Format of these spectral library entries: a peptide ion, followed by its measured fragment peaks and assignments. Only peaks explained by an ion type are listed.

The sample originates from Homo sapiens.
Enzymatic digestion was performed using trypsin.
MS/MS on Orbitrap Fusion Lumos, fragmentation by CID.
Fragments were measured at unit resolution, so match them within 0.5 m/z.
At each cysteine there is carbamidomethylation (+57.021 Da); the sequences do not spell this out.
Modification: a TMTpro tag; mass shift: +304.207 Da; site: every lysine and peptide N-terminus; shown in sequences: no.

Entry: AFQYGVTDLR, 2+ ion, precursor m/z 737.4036
peak 1186.66 I=1000 [b8]
peak 288.16 I=512 [y2]
peak 376.24 I=127 [b1]
peak 728.37 I=126 [precursor-H2O(2+)]
peak 1098.60 I=123 [y9]
peak 970.45 I=85 [b6]
peak 523.24 I=81 [b2]
peak 1299.64 I=73 [b9]
peak 660.24 I=53 [y6]
peak 651.28 I=48 [b3]
peak 271.09 I=46 [y2-NH3]
peak 1169.44 I=34 [b8-NH3]
peak 814.36 I=33 [b4]
peak 871.36 I=31 [b5]
peak 823.42 I=21 [y7]
peak 1099.58 I=17 [y9 iso1]
peak 1300.70 I=16 [b9 iso1]
ID confidence: confident, 99%

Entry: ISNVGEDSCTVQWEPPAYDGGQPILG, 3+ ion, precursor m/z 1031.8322
peak 1184.51 I=1000 [y12]
peak 891.13 I=886 [b13(2+)]
peak 955.58 I=789 [b14(2+)]
peak 1185.67 I=716 [y12 iso1]
peak 1466.66 I=442 [b11]
peak 1348.43 I=278 [b22(2+)]
peak 1467.64 I=262 [b11 iso1]
peak 1909.79 I=210 [b14]
peak 1910.79 I=177 [b14 iso1]
peak 733.90 I=138 [b11(2+)]
peak 718.37 I=119 [b4]
peak 399.23 I=114 [y4]
peak 1313.52 I=110 [y13]
peak 1594.74 I=95 [b12]
peak 418.15 I=83 [b1]
peak 1595.85 I=79 [b12 iso1]
peak 1314.48 I=76 [y13 iso1]
peak 1266.59 I=65 [b9]
peak 1169.51 I=58 [b18(2+)]
peak 904.40 I=58 [b6]
peak 1780.74 I=57 [b13]
peak 1367.64 I=42 [b10]
peak 1238.55 I=41 [a9]
peak 1019.40 I=40 [b7]
peak 756.29 I=40 [y8]
peak 1499.62 I=38 [y14]
peak 919.27 I=38 [y9]
peak 1628.69 I=38 [y15 iso1]
peak 1106.52 I=37 [b8]
peak 1781.82 I=36 [b13 iso1]
peak 1627.67 I=32 [y15]
peak 905.25 I=30 [b6 iso1]
ID confidence: confident, 99%